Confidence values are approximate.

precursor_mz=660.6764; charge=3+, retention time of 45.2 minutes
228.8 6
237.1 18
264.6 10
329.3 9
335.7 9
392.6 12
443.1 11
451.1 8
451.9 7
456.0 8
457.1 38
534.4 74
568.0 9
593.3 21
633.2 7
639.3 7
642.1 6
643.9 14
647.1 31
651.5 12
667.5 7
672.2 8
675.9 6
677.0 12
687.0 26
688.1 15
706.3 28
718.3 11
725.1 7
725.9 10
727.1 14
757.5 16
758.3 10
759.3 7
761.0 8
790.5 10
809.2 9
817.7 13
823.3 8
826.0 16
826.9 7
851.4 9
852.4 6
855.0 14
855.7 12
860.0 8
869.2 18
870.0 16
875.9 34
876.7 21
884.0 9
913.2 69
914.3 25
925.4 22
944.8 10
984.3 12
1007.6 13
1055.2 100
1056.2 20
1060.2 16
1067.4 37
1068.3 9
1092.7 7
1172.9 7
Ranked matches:
1. M[Oxidation]KAINLPEPFFFEAGPR, firm, 99%
Chemical formula: C93H138N22O24S; Precursor error: +5.0 ppm; Protein match: Carboxylesterase (C8U37_105170, A0A2T5IN70); Protein positions: 1-17
Ion assignments:
534.4	y9 2+
913.2	b8
457.1	b8 2+
1067.4	y9
647.1	y11 2+
687.0	b6
914.3	b8 M+1
688.1	b6 M+1
855.0	b15 2+
392.6	b7 2+
1068.3	y9 M+1
823.3	y7
761.0	y13 2+
675.9	y6

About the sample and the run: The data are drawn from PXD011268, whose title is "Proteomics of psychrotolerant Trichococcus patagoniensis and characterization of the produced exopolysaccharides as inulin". Organism of origin: Trichococcus patagoniensis. Cells lysed by French press; 40 µg protein run briefly on SDS gel, Coomassie stained, reduced and carbamidomethylated, cut into 4 slices, in-gel trypsin digestion; nanoLC–LTQ-Orbitrap XL MS/MS. Conditions of this sample: strain: DSM 18806T; material: cells; treatment: growth at 0 °C; extract: French press lysate, in-gel tryptic digest; fraction: gel slice d. Proteins were subjected to digestion with trypsin. Fragmentation | CID. Fragment tolerance: 0.5 m/z.